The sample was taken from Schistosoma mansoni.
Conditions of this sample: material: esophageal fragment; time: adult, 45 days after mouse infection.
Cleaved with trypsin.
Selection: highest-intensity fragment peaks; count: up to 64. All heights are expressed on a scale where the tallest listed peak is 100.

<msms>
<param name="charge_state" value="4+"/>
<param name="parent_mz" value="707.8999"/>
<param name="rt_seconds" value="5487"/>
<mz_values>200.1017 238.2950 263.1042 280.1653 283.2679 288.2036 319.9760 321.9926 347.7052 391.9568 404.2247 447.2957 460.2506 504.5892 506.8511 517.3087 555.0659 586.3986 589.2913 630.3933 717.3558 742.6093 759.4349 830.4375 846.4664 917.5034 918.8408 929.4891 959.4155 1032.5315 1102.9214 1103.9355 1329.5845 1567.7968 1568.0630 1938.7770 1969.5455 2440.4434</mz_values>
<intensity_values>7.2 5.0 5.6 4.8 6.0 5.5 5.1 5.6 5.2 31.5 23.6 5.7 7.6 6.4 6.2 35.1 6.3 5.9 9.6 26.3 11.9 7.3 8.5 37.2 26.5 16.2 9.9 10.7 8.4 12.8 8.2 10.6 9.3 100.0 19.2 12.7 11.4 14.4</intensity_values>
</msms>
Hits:
  VLPSITTEVLKAVVAQFDASELITQR (confidence 0.90)
Calculated mass: 2827.5695 Da
Precursor error: +0.3 ppm
Cleavages seen: 7 of 25
Observed mass: 2827.570 Da
Marked peaks: 404.2247 is y3; 517.3087 is y4; 630.3933 is y5; 759.4349 is y6; 846.4664 is y7; 917.5034 is y8; 1032.5315 is y9